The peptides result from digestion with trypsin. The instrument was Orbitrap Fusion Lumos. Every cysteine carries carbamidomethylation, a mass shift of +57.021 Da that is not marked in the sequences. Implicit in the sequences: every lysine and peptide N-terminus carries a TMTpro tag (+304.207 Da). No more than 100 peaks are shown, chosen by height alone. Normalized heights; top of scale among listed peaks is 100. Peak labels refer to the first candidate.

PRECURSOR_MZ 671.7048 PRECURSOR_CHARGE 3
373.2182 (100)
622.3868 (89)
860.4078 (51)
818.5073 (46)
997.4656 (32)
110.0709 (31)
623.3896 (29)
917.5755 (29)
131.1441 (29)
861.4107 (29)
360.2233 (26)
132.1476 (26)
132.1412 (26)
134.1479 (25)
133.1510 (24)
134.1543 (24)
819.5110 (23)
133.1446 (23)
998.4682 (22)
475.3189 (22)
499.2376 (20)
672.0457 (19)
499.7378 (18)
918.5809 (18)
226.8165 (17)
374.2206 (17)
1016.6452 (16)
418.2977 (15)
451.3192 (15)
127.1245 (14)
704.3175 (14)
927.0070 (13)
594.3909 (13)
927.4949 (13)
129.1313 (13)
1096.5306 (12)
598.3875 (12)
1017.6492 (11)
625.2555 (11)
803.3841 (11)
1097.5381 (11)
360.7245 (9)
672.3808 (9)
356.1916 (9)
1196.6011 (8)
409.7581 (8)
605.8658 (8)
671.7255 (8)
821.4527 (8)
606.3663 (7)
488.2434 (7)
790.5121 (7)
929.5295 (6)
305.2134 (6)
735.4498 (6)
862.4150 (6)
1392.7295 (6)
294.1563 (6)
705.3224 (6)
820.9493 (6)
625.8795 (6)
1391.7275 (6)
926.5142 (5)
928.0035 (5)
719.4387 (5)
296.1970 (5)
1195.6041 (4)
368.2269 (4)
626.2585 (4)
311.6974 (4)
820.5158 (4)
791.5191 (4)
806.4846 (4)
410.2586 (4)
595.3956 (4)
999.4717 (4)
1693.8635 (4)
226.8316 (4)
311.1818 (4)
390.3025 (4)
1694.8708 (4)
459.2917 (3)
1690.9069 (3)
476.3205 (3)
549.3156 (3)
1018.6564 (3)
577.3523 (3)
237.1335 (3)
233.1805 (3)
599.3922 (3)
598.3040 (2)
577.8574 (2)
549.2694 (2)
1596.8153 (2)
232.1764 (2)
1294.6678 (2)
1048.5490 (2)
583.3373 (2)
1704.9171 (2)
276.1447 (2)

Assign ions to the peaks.
- imm. H, 110.0709
- reporter ion, 127.1245
- reporter ion, 129.1313
- reporter ion, 131.1441
- reporter ion, 132.1412
- reporter ion, 132.1476
- reporter ion, 133.1446
- reporter ion, 133.1510
- reporter ion, 134.1479
- reporter ion, 134.1543
- int VH, 237.1335
- int VHG, 294.1563
- int PVV, 296.1970
- cleaved tag, 305.2134
- y3-NH3, 356.1916
- y3, 373.2182
- y3 M+1, 374.2206
- a1, 390.3025
- b1, 418.2977
- b2, 475.3189
- b2 M+1, 476.3205
- y4, 488.2434
- y9 2+, 499.2376
- y9 2+ M+1, 499.7378
- b8 2+, 577.3523
- b8 2+ M+1, 577.8574
- a3, 594.3909
- a3 M+1, 595.3956
- y11 2+, 598.3040
- b9 2+, 605.8658
- b9 2+ M+1, 606.3663
- b3, 622.3868
- b3 M+1, 623.3896
- y6, 704.3175
- y6 M+1, 705.3224
- b4, 719.4387
- a5, 790.5121
- a5 M+1, 791.5191
- y7, 803.3841
- b5, 818.5073
- b5 M+1, 819.5110
- b5 M+2, 820.5158
- b13 2+, 820.9493
- b13 2+ M+1, 821.4527
- y8, 860.4078
- y8 M+1, 861.4107
- y8 M+2, 862.4150
- b6, 917.5755
- b6 M+1, 918.5809
- y9, 997.4656
- y9 M+1, 998.4682
- y9 M+2, 999.4717
- b7, 1016.6452
- b7 M+1, 1017.6492
- b7 M+2, 1018.6564
- y10, 1096.5306
- y10 M+1, 1097.5381
- y11, 1195.6041
- y12, 1294.6678
- y13, 1391.7275
- y13 M+1, 1392.7295

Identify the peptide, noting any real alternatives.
{"LGFPVVVHGVSEDPTR": "99%"}

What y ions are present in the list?
y3, y4, y6, y7, y8, y9, y10, y11, y12 and y13.

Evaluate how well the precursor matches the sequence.
The expected m/z is 671.7078, making the error -4.5 ppm.

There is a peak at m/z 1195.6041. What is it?
It is y11 at m/z 1195.6041: the last 11 residues (VVHGVSEDPTR), charge 1+.

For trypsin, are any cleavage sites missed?
It has none.